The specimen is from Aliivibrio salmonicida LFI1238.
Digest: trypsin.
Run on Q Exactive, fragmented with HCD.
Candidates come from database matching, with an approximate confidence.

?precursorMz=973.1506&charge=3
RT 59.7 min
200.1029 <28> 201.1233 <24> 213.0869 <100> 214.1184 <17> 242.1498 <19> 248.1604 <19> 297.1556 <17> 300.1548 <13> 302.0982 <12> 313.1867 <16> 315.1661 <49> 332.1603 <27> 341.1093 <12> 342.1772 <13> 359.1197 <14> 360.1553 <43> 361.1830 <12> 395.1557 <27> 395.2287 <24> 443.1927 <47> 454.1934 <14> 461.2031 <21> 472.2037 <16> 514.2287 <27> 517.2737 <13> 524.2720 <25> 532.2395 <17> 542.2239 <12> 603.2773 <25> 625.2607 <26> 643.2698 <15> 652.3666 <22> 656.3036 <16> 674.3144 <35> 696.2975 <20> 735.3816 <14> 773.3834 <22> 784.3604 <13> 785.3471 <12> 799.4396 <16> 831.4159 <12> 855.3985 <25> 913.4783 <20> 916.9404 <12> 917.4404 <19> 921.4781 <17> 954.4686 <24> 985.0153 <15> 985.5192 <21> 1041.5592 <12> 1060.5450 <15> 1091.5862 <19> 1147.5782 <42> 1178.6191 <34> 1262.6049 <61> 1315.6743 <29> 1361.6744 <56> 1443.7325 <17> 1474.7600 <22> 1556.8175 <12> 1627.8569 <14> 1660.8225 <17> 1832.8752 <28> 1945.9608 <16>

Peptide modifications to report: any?
Yes. Modification list: deamidation on N13.

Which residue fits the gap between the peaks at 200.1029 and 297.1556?
The gap amounts to 97.0527; the matching residue is proline (P) at residue mass 97.0528.

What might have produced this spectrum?
#1 QAPDFTAAAVLGN[Deamidated]GEIVDSFNFKEFTK (fairly high)

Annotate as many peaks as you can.
1262.60 [y10], 1361.67 [y11], 315.17 [int TAAA], 360.16 [int PDF], 1147.58 [y9], 200.10 [b2], 1832.88 [y16], 395.16 [b4-NH3], 603.28 [int PDFTAA], 855.40 [b9-H2O], 524.27 [y4], 954.47 [b10-H2O], 395.23 [y3], 1474.76 [y12], 652.37 [y5], 461.20 [int PDFT], 913.48 [y7], 248.16 [y2], 242.15 [int AAV], 917.44 [y16++ iso1], 532.24 [int PDFTA], 1660.82 [y14], 214.12 [int AAA], 297.16 [b3], 313.19 [int AAAV], 799.44 [y6], 1945.96 [y17], 643.27 [b6-NH3], 1060.55 [y8], 359.12 [int GN[Deamidated]GE], 300.15 [int GEI], 784.36 [b8-H2O], 302.10 [int N[Deamidated]GE], 916.94 [y16++], 542.22 [b5-NH3], 785.35 [b8-NH3]

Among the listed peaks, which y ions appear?
y2, y3, y4, y5, y6, y7, y8, y9, y10, y11, y12, y14, y16 and y17.

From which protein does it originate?
Thioredoxin peroxidase (VSAL_I2441, B6EK71), residues 7 to 33.